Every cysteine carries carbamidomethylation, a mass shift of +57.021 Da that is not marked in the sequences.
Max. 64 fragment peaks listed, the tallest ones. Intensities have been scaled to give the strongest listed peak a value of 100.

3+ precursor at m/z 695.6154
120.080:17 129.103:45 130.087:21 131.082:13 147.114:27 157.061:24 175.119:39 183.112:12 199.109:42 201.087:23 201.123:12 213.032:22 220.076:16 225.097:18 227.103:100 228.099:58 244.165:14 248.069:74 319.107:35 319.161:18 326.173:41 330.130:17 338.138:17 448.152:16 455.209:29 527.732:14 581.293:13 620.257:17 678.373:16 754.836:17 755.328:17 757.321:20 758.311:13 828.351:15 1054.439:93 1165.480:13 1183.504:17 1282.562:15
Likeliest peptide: SCAEEPEVEPEAHEGDGDK [99%]
Mods: only the fixed ones
Formula: C83H125N23O38S
Share of listed intensity explained: 67%
Peaks accounted for:
- y1-H2O, 129.103
- y1-NH3, 130.087
- y1, 147.114
- int EP-CO, 199.109
- int AE, 201.087
- a2, 220.076
- int EP, 227.103
- b2, 248.069
- b3, 319.107
- y3, 319.161
- int PEV, 326.173
- int AEE, 330.130
- b4, 448.152
- y10++, 527.732
- y6, 620.257
- y14++, 754.836
- y7, 757.321
- y8, 828.351
- y10, 1054.439
- y11-H2O, 1165.480
- y11, 1183.504
- y12, 1282.562

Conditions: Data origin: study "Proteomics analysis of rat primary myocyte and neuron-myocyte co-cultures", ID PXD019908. The sample was obtained from Rattus norvegicus. Sample details: material: neonatal cardiomyocyte and sympathetic neuron co-culture cells; treatment: co-culture with sympathetic stellate neurons. Digested with trypsin. Note that the instrument was Q Exactive.